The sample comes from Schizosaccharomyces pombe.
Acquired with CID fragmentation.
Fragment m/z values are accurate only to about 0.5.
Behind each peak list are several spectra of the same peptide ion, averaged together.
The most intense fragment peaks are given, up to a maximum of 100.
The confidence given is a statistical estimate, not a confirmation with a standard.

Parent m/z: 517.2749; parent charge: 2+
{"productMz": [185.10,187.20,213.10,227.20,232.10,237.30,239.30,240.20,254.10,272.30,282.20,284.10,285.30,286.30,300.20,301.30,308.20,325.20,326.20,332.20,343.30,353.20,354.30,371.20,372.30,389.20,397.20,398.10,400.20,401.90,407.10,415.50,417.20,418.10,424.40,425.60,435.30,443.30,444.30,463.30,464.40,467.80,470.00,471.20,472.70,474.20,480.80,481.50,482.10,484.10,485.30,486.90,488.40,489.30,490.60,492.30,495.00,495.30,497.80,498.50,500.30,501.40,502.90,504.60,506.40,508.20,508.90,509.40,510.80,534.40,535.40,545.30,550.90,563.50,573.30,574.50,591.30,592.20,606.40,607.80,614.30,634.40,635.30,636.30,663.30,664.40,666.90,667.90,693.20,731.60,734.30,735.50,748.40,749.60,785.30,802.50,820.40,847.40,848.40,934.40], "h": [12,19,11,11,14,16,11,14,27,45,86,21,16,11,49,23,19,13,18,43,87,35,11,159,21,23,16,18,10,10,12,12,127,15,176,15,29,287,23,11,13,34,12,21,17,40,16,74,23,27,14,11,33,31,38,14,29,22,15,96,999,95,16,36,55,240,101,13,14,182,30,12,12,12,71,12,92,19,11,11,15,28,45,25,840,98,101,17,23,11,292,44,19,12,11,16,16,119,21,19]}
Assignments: 443.30 y4+; 500.30 y5+; 663.30 y6+; 332.20 y6++; 734.30 y7+; 847.40 y8+; 424.40 y8++; 467.80 y9++; 300.20 b3+; 371.20 b4+; 534.40 b5+; 591.30 b6+; 282.20 b3-H2O+; 353.20 b4-H2O+; 573.30 b6-H2O+; 272.30 a3+; 343.30 a4+; 508.20 parent-H2O++; 354.30 b4-H2O+ isotope; 372.30 b4+ isotope; 444.30 y4+ isotope; 501.40 y5+ isotope; 535.40 b5+ isotope; 592.20 b6+ isotope; 664.40 y6+ isotope; 848.40 y8+ isotope
Proposed peptide: VSLAYGPNGR
P(correct): 0.99
Mods: none; Calculated monoisotopic mass: 1032.5352 Da; Protein's organism: Schizosaccharomyces pombe; Stretches of unproven order: P7-R10